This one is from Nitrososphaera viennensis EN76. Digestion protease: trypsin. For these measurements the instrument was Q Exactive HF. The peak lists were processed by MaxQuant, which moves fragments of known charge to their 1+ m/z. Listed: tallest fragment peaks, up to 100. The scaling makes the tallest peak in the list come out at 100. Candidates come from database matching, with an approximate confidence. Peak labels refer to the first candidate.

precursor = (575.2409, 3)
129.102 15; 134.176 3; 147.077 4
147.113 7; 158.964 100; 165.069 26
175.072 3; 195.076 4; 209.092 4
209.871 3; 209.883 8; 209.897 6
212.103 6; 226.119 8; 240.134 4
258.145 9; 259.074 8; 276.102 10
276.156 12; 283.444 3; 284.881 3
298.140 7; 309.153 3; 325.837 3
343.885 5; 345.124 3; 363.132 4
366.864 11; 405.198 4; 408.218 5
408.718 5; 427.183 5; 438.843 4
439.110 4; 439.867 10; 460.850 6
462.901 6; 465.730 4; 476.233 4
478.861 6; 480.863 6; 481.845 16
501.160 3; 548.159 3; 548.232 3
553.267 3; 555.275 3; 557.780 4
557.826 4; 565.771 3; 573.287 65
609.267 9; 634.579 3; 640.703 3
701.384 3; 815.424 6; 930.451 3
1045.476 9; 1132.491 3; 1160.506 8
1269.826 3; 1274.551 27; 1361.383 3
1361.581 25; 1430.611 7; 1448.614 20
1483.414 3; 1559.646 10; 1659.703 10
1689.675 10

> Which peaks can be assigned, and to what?
y1 +K 147.11 | y2 +E 276.16 | y3 +E 405.20 | y4 +A 476.23 | y5 +P 573.29 | y6 +K 701.38 | y7 +N 815.42 | y7++ 408.22 | y8 +D 930.45 | y8++ 465.73 | y9 +D 1045.48 | y10 +D 1160.51 | y11++ +G 609.27 | y12 +G 1274.55 | y13 +S 1361.58 | y14 +S 1448.61 | b2 +M(+15.99)Q 276.10 | b3 +S 363.13 | y1-H2O 129.10 | y2-H2O 258.15 | y5-H2O 555.28 | y14-H2O 1430.61 | y15-NH3 1559.65 | b2-CH4SO 212.10 | b2-NH3 259.07 | b3-H2O 345.12 | int(SS-CO) 147.08 | int(SS) 175.07 | int(PAE) 298.14 | int(PAEE) 427.18

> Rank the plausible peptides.
M(+15.99)QSSGGDDDNKPAEEK 99%

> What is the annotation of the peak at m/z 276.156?
You are looking at y2 at m/z 276.156, which corresponds to the last 2 residues (EK), charge 1+.

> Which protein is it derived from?
Monovalent cation/proton antiporter-2 family protein (NVIE_020730, A0A060HLG2), residues 408 to 423.